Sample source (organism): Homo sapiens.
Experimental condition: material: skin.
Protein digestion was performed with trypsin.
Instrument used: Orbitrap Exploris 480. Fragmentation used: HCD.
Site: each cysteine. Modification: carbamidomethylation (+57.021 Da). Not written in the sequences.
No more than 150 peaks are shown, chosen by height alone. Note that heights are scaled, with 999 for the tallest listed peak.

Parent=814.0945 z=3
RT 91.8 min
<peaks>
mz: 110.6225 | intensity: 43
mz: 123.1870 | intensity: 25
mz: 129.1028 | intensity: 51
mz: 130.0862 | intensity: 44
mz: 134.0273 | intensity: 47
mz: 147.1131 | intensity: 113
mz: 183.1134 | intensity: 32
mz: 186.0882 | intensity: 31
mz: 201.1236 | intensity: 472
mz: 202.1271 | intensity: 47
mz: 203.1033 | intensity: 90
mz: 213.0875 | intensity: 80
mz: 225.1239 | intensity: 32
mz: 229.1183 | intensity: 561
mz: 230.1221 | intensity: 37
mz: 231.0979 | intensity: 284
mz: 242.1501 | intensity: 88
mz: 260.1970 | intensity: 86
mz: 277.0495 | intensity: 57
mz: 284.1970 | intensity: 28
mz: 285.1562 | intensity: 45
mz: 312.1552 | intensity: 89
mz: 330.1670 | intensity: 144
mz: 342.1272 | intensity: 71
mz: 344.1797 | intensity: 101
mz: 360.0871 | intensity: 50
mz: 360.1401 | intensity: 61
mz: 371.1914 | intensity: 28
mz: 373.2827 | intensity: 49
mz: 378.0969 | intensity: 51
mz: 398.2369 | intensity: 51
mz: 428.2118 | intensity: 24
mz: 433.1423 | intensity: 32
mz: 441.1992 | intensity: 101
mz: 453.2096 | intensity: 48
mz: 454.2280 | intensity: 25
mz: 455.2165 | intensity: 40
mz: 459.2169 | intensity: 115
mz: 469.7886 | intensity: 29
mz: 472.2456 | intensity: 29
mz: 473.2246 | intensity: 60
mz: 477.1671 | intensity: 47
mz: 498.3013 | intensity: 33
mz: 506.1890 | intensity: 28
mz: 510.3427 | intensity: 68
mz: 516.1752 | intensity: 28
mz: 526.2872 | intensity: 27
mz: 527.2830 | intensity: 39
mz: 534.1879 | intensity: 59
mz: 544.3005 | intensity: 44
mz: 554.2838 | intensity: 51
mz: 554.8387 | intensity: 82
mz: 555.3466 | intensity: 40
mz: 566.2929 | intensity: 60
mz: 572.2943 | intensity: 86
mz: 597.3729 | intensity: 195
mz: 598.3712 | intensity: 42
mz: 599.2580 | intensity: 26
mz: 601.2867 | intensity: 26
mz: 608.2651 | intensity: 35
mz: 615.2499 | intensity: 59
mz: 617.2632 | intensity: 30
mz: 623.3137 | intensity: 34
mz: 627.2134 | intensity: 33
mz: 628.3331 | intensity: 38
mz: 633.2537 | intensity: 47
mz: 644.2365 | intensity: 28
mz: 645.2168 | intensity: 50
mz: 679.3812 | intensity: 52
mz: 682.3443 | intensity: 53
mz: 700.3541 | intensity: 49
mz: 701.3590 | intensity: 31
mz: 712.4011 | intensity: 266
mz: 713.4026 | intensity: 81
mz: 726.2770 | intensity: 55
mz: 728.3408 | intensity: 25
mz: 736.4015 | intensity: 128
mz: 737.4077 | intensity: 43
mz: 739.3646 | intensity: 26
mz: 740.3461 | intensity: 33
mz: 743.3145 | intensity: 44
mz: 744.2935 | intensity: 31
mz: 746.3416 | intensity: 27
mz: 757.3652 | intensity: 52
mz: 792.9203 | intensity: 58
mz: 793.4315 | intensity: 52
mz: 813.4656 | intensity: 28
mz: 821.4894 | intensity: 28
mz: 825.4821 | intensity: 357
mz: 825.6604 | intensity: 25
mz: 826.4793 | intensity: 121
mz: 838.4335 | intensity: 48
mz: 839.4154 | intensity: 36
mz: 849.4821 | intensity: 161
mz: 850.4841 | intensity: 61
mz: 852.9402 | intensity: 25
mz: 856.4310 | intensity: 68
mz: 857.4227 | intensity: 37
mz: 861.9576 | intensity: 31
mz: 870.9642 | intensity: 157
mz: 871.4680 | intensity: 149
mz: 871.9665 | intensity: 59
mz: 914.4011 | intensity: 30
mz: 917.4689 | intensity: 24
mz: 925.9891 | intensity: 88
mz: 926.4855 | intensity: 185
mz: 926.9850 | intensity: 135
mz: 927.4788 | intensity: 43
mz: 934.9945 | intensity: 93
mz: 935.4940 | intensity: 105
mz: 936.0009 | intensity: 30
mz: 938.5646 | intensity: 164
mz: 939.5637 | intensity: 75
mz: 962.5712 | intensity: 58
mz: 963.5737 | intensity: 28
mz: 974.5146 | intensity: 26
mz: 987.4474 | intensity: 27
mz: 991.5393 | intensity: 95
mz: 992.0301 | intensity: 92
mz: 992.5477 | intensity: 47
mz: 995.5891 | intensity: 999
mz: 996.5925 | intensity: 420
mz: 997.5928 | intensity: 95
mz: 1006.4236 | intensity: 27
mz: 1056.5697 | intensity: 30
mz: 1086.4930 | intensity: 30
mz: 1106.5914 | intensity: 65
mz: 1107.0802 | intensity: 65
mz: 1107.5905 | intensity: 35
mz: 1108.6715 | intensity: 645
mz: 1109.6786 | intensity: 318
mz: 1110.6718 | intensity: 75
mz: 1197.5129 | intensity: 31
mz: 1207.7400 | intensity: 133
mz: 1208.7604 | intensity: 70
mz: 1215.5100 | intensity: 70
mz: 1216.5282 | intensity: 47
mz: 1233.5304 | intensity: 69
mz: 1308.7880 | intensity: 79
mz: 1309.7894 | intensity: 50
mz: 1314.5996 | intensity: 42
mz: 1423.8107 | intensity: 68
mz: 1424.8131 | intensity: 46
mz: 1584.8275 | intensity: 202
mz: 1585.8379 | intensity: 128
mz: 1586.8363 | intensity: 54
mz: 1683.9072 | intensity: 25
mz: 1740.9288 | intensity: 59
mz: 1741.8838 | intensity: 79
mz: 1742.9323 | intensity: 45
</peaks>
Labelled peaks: none
Proposed peptide: unassigned
Neutral mass: 2439.262 Da